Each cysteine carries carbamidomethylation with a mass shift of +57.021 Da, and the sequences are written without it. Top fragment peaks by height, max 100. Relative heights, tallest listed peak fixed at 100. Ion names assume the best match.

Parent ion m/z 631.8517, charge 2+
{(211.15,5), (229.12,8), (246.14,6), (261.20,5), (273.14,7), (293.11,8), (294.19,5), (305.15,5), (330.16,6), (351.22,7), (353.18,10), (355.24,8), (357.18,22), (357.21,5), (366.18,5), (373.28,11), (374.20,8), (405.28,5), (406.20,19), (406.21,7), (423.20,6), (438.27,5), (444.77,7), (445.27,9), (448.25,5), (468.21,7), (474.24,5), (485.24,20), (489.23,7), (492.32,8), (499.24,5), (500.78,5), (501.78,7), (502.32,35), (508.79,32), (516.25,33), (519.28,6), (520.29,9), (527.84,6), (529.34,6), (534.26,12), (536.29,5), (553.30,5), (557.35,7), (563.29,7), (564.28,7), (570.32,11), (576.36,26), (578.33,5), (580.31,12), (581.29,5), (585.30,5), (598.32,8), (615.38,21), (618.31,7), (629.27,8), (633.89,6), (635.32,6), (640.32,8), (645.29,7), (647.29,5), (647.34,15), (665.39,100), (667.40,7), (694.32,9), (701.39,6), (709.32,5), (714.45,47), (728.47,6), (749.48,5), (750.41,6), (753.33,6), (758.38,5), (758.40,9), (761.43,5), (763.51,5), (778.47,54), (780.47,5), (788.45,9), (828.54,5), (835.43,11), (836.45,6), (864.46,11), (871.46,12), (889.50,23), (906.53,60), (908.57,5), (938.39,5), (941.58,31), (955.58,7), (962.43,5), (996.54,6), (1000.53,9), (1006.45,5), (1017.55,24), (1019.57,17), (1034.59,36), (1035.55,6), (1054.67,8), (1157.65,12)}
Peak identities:
  229.12 b2
  373.28 y3
  406.20 int(IYE)
  468.21 b4-NH3
  485.24 b4
  502.32 y4
  508.79 y8-H2O++
  519.28 int(IYEL)
  534.26 int(QIYE)
  570.32 a5
  580.31 b5-H2O
  581.29 b5-NH3
  598.32 b5
  665.39 y5
  778.47 y6
  889.50 y7-NH3
  906.53 y7
  1017.55 y8-NH3
  1034.59 y8
Assignment: DLQQIYELLK - 0.65; or DLQQLYELLK - 0.30
Leucine and isoleucine cannot be told apart here.
Precursor neutral mass: 1261.689 Da

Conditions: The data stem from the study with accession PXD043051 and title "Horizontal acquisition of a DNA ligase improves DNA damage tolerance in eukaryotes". Sample source (organism): Adineta vaga. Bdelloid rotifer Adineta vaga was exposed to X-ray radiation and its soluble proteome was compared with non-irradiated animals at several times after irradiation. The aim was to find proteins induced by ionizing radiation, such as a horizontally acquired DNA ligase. Sample conditions: material: whole animal soluble protein extract. Enzymatic digestion was performed using trypsin. Measured on timsTOF Pro.